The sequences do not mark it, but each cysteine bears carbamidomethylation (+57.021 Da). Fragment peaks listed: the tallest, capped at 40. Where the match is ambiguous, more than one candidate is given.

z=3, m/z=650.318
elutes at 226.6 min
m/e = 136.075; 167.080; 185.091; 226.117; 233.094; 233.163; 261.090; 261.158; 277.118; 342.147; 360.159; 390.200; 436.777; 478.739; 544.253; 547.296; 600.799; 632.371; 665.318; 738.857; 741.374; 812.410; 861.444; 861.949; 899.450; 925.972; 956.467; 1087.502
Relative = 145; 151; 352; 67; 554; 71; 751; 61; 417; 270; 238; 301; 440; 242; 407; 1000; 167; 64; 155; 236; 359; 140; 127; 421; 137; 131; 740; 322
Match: EMVLFELMGSAGHPQFR [very strong]
PTMs: none; Chemical formula: C87H133N23O24S2; Calculated monoisotopic mass: 1947.9335 Da; Matched intensity: 78%; Bond coverage: 11 of 16; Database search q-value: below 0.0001; Source protein: Hydrolase, isochorismatase family (PP_3806, Q88GB8); Protein positions: 155-171; Protein's organism: Pseudomonas putida; Residues the ladder does not order: E1-M2, G12-H13, P14-R17
Fragment matches: int PQ 226.117, a2 233.094, int LF-CO 233.163, b2 261.090, int LF 261.158, int FE 277.118, b3-H2O 342.147, b3 360.159, int LFE 390.200, y9++ 478.739, y10++ 544.253, y4 547.296, y11++ 600.799, y12++ 665.318, y13++ 738.857, y6 741.374, y7 812.410, y8 899.450, y9 956.467, y10 1087.502

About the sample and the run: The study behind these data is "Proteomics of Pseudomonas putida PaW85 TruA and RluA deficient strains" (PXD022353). The origin of the sample is Pseudomonas putida KT2440. Recorded for this sample: strain: PaW85 (KT2440 isogenic); material: whole cells; genotype: truA deletion; medium: M9 glucose + casamino acids; time: mid-log phase. The peptides result from digestion with trypsin. Instrument: LTQ Orbitrap XL.